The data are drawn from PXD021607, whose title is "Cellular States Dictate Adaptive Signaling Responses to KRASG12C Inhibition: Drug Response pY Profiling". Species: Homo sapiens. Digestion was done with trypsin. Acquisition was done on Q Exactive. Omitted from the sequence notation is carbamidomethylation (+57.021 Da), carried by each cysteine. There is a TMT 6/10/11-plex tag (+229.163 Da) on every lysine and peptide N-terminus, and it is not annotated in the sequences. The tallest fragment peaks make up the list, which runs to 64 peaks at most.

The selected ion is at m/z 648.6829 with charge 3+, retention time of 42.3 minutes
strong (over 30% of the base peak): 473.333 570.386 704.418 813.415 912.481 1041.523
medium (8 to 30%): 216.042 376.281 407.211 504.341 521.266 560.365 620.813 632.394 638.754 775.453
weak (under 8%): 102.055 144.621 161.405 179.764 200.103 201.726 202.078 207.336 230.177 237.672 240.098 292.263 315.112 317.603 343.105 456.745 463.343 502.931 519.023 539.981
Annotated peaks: 376.28 (y1), 473.33 (y2), 560.37 (y3), 704.42 (y5), 775.45 (y6), 570.39 (b3), 813.42 (b4), 912.48 (b5), 1041.52 (b6), 200.10 (int QA), 315.11 (int VY(ph)-CO), 343.11 (int VY(ph)), 102.06 (immonium E), 216.04 (immonium Y(ph))
Sequence: QLVY(ph)VEQAGSSPK
Reliability: very high, 99%
Elemental formula: C78[13C]8H141N18[15N]2O28P; Monoisotopic mass: 1943.0171 Da; Mass error: +5.0 ppm; Share of listed intensity explained: 82%; Bond coverage: 9 of 12; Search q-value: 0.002; Organism: Homo sapiens